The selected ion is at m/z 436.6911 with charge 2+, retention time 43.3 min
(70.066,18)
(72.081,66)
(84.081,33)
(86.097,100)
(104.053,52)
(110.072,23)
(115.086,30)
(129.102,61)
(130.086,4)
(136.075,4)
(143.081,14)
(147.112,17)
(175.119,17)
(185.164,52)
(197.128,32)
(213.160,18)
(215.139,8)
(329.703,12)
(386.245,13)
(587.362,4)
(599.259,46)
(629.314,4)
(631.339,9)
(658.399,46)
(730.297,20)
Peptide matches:
* AAMYC[+57.0215]TR | 95%
Molecular formula: C35H57N11O11S2 | Bonds covered: 3 of 6 | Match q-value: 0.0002 | Protein: Flagellum-specific ATP synthase (fliI, Q88ET7) | Residues: 248-254 | Species: Pseudomonas putida | Precursor neutral mass: 871.368 Da | Residues the ladder does not order: Y4-T6
Fragment matches: Imm-M = 104.05 | a2 = 115.09 | Imm-Y = 136.08 | b2 = 143.08 | y1 = 175.12 | y4 = 599.26 | y5 = 730.30

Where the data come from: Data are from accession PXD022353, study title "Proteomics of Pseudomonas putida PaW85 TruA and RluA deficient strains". Origin (species): Pseudomonas putida KT2440. Recorded for this sample: strain: PaW85 (KT2440 isogenic); material: whole cells; genotype: wild type; medium: M9 glucose + casamino acids; time: mid-log phase. Digestion enzyme: trypsin. The mass spectrometer used for acquisition was LTQ Orbitrap XL.